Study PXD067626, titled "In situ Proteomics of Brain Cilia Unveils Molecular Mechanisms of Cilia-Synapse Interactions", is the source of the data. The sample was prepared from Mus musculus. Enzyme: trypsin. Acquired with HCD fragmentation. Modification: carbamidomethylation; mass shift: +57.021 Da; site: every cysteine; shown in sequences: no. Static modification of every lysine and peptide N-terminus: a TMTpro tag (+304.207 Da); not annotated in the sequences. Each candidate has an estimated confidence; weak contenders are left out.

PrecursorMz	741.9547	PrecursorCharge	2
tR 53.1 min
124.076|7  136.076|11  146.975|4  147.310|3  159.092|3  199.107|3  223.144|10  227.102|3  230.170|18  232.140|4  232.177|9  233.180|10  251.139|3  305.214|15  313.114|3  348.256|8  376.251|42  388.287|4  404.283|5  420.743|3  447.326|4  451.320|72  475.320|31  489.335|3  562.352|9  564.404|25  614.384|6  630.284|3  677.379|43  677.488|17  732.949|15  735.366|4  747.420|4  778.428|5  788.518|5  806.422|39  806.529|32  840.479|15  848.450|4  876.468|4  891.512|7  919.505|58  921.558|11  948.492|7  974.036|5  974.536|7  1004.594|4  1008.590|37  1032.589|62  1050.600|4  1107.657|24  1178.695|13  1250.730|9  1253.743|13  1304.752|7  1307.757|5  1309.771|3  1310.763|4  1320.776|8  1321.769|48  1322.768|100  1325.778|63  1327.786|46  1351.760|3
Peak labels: y1 at 451.320 | y2 at 564.404 | y3 at 677.488 | y4 at 806.529 | y5 at 921.558 | y6 at 1008.590 | y7 at 1107.657 | b1 at 376.251 | b2 at 475.320 | b3 at 562.352 | b4 at 677.379 | b5 at 806.422 | b6 at 919.505 | b7 at 1032.589 | y4-H2O at 788.518 | a1 at 348.256 | a2 at 447.326 | a5 at 778.428 | a6 at 891.512 | a7 at 1004.594 | precursor-H2O++ at 732.949 | intact tag at 305.214
Top hit: AVSDELIK (0.99)
Monoisotopic mass: 1481.8950 Da | Share of listed intensity explained: 54% | Cleavages seen: 7 of 7 | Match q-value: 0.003 | Source protein: Translation initiation factor eIF2B subunit alpha (Eif2b1, Q99LC8) | Position in protein: 295-302 | Species: Mus musculus